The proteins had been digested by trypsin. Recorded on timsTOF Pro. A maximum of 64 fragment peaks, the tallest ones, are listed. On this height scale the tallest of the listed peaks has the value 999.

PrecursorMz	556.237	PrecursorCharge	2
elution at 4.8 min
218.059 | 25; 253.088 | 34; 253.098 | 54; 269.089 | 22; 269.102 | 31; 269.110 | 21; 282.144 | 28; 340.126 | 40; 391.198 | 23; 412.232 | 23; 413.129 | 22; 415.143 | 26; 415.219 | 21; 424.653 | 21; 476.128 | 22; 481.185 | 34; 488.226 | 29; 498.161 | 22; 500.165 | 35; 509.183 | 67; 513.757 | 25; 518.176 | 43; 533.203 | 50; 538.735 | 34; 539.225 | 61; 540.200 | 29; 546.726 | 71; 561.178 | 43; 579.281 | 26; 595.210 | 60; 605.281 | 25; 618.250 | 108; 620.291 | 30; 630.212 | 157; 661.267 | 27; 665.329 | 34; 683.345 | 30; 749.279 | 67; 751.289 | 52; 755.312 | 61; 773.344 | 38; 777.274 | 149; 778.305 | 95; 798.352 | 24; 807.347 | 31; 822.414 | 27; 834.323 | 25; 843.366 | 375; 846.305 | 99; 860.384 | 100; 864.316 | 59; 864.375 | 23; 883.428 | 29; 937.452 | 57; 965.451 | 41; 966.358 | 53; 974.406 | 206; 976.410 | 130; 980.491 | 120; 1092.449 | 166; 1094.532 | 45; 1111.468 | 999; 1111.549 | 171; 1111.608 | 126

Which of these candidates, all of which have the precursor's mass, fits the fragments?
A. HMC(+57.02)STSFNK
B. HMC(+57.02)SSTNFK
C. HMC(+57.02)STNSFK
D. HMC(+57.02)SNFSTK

Choice D, HMC(+57.02)SNFSTK. Matched b and y ions: 4 for A, 4 for B, 4 for C and 7 for D.

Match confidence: confident
Annotation:
- 269.110: b2
- 498.161: b4-H2O
- 509.183: internal-C(+57.02)SNF
- 579.281: y5-NH3
- 630.212: b5
- 665.329: y6-H2O
- 683.345: y6
- 777.274: b6
- 843.366: y7
- 846.305: b7-H2O
- 864.316: b7
- 974.406: y8
- 1111.468: precursor